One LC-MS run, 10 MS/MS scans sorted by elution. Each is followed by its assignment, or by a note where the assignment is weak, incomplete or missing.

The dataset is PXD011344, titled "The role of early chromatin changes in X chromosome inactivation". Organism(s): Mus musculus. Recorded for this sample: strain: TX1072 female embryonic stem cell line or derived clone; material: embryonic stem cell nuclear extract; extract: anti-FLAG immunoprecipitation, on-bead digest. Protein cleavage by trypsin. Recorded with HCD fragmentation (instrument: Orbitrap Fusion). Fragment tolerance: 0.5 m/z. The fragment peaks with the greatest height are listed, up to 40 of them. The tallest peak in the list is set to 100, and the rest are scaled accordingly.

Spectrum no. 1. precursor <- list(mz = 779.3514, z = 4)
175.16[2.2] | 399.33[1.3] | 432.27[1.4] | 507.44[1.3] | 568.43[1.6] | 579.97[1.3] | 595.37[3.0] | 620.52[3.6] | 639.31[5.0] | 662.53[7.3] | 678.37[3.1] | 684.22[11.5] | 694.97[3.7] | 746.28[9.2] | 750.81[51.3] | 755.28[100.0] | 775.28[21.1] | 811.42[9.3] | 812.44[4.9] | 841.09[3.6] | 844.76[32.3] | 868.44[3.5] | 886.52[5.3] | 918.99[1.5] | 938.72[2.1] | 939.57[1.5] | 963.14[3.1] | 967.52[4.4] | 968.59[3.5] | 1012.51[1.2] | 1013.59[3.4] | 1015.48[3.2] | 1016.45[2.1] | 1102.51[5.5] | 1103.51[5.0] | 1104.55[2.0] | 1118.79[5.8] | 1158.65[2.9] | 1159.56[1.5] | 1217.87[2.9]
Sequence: RLEISPDSS[+79.9663]PERAHYGHSEYQYAWR
Posterior probability: 60%
Alternatives: RLEISPDS[+79.9663]SPERAHYGHSEYQYAWR (20%); RLEISPDSSPERAHY[+79.9663]GHSEYQYAWR (10%); RLEIS[+79.9663]PDSSPERAHYGHSEYQYAWR (5%)
Positional isomers that this scan does not fully resolve.
Species: Mus musculus
Assignments under the best match:
755.28: prec-H3PO4++++
750.81: b13-H2O++
775.28: prec-H2O++++
684.22: y16+++
811.42: b7
1102.51: y8
886.52: y6
812.44: b7 isotope
967.52: b9-H3PO4
968.59: b9-H3PO4 isotope
1015.48: y7
678.37: b6-H2O
595.37: y4
175.16: y1
938.72: b16++
432.27: y3
399.33: b3

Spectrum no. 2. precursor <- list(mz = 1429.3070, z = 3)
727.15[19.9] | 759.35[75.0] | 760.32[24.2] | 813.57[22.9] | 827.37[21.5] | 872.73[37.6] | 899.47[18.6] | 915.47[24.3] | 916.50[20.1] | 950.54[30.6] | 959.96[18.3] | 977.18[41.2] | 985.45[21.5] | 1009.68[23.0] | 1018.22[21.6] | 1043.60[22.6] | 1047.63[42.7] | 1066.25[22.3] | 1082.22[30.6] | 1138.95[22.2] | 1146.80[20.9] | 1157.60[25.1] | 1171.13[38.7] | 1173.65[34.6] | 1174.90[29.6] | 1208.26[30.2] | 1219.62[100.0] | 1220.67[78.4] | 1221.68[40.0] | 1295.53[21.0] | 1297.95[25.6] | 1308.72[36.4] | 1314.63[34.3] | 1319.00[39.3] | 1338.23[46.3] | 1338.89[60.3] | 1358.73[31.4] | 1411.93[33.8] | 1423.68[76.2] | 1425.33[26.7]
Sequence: SWGNNNYPQQRPEPYYQQQYTQYGHNQRPPYGYY at M+1
Posterior probability: 50%
Alternatives: another sequence or form (50%)
Assignments:
759.35: y6
1338.23: y32+++
1319.00: y31+++
1314.63: b32+++
1082.22: y17++
1157.60: y9
915.47: y7
760.32: y6 isotope
1043.60: y8
1018.22: y16++
1295.53: b31+++

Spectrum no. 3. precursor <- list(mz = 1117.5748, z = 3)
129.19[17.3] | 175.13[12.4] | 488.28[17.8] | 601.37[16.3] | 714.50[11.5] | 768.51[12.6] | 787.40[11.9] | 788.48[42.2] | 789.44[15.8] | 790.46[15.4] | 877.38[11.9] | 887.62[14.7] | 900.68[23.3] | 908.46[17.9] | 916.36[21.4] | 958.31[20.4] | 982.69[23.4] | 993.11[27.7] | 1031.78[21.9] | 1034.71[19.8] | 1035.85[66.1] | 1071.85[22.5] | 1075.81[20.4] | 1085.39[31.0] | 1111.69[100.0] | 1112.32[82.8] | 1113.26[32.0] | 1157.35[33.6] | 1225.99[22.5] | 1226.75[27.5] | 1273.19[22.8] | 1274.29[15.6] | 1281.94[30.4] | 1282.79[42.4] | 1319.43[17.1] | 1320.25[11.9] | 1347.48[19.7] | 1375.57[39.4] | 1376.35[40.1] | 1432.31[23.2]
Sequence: MDKLLGELHNLRDQ[+0.9840]HLNNSSFVPSTSLQR
Posterior probability: 40%
Alternatives: MDKLLGELHNLRDQHLN[+0.9840]NSSFVPSTSLQR (10%); MDKLLGELHN[+0.9840]LRDQHLNNSSFVPSTSLQR (10%); MDKLLGELHNLRDQHLNN[+0.9840]SSFVPSTSLQR (10%); another sequence or form (30%)
Positional isomers that this scan does not fully resolve.
Assignments under the best match:
1111.69: prec-H2O+++
1035.85: y27+++
788.48: y7
1375.57: y24++
1157.35: y20++
1281.94: b22++
993.11: y26+++
900.68: b8
1432.31: y25++
1273.19: b22-H2O++
1225.99: y21++
958.31: b16++
1034.71: y9
1347.48: y23++
908.46: y16++
488.28: b4
601.37: b5
789.44: y7 isotope
887.62: y8
768.51: b13++
175.13: y1
787.40: b7

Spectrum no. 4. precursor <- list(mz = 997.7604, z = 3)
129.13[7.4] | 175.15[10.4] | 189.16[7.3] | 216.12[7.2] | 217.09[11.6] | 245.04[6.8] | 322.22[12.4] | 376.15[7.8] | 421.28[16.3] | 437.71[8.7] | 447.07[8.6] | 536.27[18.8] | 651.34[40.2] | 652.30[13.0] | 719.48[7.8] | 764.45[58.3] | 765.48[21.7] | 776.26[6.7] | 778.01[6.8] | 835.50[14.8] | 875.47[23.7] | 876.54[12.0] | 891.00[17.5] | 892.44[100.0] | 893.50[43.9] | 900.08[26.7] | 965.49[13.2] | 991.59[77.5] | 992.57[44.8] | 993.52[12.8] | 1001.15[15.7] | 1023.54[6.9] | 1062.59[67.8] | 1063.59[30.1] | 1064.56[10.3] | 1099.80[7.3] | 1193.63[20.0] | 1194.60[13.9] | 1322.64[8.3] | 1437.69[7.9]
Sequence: SECSQAS[-18.0106]CTESKSEVDEM[+15.9949]AVQLDDVFR
Posterior probability: 15%
Alternatives: SECSQASCTE[-18.0106]SKSEVDEM[+15.9949]AVQLDDVFR (10%); SECSQASCT[-18.0106]ESKSEVDEM[+15.9949]AVQLDDVFR (10%); another sequence or form (65%)
Positional isomers that this scan does not fully resolve.
Assignments under the best match:
892.44: y7
991.59: y8
1062.59: y9
764.45: y6
893.50: y7 isotope
651.34: y5
1063.59: y9 isotope
875.47: y7-NH3
765.48: y6 isotope
1193.63: y21++
536.27: y4
421.28: y3
1001.15: b19++
965.49: b18++
652.30: y5 isotope
322.22: y2
876.54: y7-NH3 isotope
217.09: b2
175.15: y1
447.07: y7++
189.16: a2

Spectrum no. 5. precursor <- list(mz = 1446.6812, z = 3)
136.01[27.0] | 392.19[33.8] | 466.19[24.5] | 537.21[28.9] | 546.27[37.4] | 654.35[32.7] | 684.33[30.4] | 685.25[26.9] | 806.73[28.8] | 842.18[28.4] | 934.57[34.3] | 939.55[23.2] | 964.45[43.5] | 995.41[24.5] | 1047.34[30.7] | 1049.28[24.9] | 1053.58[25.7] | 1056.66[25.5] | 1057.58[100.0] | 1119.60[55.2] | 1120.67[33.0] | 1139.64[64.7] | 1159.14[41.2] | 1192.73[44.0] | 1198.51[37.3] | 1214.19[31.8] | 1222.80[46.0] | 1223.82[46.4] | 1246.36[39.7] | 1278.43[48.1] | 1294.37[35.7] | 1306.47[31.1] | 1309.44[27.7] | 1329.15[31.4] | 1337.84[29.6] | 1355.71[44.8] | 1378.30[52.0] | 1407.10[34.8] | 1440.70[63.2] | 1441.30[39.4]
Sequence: EGAAHAFAQYNMDQFTPVKIEGYDDQVLITEHGDLGNSR at M+1
Posterior probability: 50%
Alternatives: another sequence or form (50%)
Assignments:
1440.70: prec-H2O+++
1278.43: y23++
546.27: y5
1198.51: y11
1329.15: y24++
1047.34: b28+++
684.33: b7
537.21: b6
136.01: Y immonium
995.41: y18++
466.19: b5

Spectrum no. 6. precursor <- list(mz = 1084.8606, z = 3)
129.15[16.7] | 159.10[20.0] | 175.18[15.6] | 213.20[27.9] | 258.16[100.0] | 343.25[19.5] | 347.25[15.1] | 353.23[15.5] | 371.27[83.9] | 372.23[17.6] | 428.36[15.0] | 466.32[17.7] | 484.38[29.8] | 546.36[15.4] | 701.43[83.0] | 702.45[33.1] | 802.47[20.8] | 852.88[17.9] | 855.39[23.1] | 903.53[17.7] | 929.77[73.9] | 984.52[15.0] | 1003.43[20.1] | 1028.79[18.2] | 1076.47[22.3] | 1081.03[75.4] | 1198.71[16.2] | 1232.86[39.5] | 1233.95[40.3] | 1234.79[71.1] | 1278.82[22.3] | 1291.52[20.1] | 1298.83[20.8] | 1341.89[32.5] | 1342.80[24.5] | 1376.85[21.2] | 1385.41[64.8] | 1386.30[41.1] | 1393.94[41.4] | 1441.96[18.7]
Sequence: SAVLISSKPGCFVAGAD[-18.0106]INM[+15.9949]LSSCTTPQEATR
Posterior probability: 10%
Alternatives: SAVLISSKPGCFVAGADINM[+15.9949]LS[-18.0106]SCTTPQEATR (10%); SAVLISS[-18.0106]KPGCFVAGADINM[+15.9949]LSSCTTPQEATR (5%); SAVLIS[-18.0106]SKPGCFVAGADINM[+15.9949]LSSCTTPQEATR (5%); another sequence or form (70%)
Positional isomers that this scan does not fully resolve.
Assignments under the best match:
258.16: b3
371.27: b4
701.43: y6
1081.03: b22++
1385.41: y27++
1233.95: y24++
702.45: y6 isotope
1341.89: y26++
484.38: b5
1076.47: y10-NH3
802.47: y7
159.10: b2
343.25: a4
1441.96: y28++
466.32: b5-H2O
903.53: y8
372.23: b4 isotope
175.18: y1
353.23: b4-H2O
347.25: y3

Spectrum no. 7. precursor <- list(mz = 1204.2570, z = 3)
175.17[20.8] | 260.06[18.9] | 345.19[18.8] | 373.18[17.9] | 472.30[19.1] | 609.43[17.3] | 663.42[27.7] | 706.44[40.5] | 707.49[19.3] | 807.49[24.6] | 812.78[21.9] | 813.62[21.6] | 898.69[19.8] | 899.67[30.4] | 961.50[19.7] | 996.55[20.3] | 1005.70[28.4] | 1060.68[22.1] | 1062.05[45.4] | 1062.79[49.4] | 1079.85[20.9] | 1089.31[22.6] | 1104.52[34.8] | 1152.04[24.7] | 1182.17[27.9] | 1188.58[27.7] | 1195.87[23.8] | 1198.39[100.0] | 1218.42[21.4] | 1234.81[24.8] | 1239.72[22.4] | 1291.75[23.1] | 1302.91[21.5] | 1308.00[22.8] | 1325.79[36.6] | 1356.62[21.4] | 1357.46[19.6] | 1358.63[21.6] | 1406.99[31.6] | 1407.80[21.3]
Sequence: EAGQRPVEEFELCLPDGDVSIHGAVGASELANTAK at M+1
Posterior probability: 60%
Alternatives: another sequence or form (40%)
Assignments:
1198.39: prec-H2O+++
1325.79: y14
1188.58: y13
663.42: y14++
1308.00: y26++
1060.68: y11
812.78: y17++
996.55: b9
961.50: y10

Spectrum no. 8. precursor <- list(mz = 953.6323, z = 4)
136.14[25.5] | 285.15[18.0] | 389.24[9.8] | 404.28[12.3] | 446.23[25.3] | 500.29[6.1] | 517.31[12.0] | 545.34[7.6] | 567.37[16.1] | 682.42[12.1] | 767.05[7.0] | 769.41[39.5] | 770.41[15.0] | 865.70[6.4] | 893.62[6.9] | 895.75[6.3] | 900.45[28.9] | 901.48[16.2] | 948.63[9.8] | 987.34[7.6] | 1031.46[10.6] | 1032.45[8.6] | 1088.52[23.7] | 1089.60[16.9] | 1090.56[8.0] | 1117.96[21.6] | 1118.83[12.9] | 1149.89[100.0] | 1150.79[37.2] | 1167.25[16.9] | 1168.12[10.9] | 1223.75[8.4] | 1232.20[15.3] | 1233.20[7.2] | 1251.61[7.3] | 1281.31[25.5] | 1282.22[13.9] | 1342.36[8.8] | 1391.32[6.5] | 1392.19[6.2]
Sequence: FHPEPYGLEDDQRS[+79.9663]MGYDDLDYGMMSDYGTAR
Posterior probability: 60%
Alternatives: FHPEPYGLEDDQRSMGY[+79.9663]DDLDYGMMSDYGTAR (10%); FHPEPY[+79.9663]GLEDDQRSMGYDDLDYGMMSDYGTAR (10%); another sequence or form (20%)
Positional isomers that this scan does not fully resolve.
Assignments under the best match:
1149.89: b29-H2O+++
769.41: y7
900.45: y8
136.14: Y immonium
1281.31: b21++
1088.52: y10
1117.96: b19-H3PO4++
285.15: b2
1089.60: y10 isotope
1167.25: b19++
901.48: y8 isotope
567.37: y5
1232.20: b21-H3PO4++
770.41: y7 isotope
404.28: y4
682.42: y6
1031.46: y9
1342.36: b23-H3PO4++
1032.45: y9 isotope
1223.75: b20++
1251.61: y11
1391.32: b23++

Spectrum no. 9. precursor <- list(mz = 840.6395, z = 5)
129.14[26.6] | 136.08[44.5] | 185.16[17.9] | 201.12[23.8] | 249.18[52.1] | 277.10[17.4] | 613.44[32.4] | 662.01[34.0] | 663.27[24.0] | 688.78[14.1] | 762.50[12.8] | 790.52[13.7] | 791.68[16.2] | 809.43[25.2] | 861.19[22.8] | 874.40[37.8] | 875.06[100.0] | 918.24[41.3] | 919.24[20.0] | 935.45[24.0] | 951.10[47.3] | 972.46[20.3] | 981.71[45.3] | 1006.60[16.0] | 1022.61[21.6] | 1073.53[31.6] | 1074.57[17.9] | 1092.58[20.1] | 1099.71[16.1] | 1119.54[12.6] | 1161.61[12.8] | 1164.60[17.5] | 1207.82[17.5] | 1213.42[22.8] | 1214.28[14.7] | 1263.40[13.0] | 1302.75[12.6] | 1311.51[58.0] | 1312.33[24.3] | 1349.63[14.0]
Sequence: LYEEVRIPYGEPMPVGFEEKPVYIKDLDEVGQLAFK at M+1
Posterior probability: 90%
Monoisotopic mass: 4197.1384 Da; Matched intensity: 42%; Species: Mus musculus
Assignments:
1311.51: y23++
249.18: a2
136.08: Y immonium
918.24: y16++ or y24+++
874.40: y23+++ or y8-NH3
129.14: y1-H2O
809.43: y21+++
663.27: y6
1213.42: y21++
972.46: a8
277.10: b2
1006.60: y9
1349.63: b11
790.52: b6
762.50: y7
1119.54: y10

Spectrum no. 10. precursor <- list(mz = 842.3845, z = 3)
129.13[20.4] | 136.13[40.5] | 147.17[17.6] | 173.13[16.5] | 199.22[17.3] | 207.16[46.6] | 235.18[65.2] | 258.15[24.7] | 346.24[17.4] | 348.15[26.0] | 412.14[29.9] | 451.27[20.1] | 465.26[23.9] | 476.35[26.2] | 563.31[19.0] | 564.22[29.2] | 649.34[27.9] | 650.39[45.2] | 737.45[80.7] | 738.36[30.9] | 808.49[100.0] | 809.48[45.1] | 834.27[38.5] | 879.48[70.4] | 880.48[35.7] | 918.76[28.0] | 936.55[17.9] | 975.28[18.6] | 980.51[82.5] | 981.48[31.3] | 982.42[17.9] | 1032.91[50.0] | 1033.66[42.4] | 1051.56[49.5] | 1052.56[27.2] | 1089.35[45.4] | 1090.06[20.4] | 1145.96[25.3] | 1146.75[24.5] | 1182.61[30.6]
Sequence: SSDSSSKEKCSNGLQQCLQHTEK at M+1
Posterior probability: 50%
Alternatives: another sequence or form (50%)
Assignments:
808.49: b8
809.48: b8 isotope
834.27: b16++
564.22: b11++
649.34: b13++
129.13: y1-H2O
936.55: b9
147.17: y1